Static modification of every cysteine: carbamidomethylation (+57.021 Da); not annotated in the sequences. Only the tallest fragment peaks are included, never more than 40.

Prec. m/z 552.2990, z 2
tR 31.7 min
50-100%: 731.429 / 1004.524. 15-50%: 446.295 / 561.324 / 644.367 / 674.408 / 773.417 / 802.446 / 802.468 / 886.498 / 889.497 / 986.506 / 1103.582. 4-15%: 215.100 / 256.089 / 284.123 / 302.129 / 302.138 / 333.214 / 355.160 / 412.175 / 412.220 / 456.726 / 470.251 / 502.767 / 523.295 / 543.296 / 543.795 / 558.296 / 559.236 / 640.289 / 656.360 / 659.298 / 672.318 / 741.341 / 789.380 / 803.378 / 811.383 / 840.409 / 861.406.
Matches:
  VN[Deamidated]SAGLDLSVK (high, 99%)
Mods: deamidation on N2 | Molecular formula: C47H82N12O18 | Monoisotopic mass: 1102.5870 Da | Precursor error: -3.2 ppm | Explained intensity: 65% | Backbone bonds with an ion: 8 of 10 | Species: Caulobacter vibrioides | Observed mass: 1102.583 Da | Residues whose order the peaks leave open: S9-K11
Peak assignments: 1004.52 is y(10), 731.43 is y(7), 802.47 is y(8), 889.50 is y(9), 561.32 is y(5), 674.41 is y(6), 446.30 is y(4), 986.51 is y(10)-H2O, 333.21 is y(3), 502.77 is y(10)(2+), 840.41 is b(9)-H2O, 543.30 is parent-H2O(2+), 355.16 is b(4)-H2O, 284.12 is b(3)-H2O, 302.14 is b(3), 215.10 is b(2), 640.29 is b(7)-H2O

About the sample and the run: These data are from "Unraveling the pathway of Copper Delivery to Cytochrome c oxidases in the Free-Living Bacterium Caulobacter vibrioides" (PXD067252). This one is from Caulobacter vibrioides NA1000. The sample: strain: NA1000; material: whole cells. Digestion of the proteins employed trypsin. Instrument | timsTOF Pro.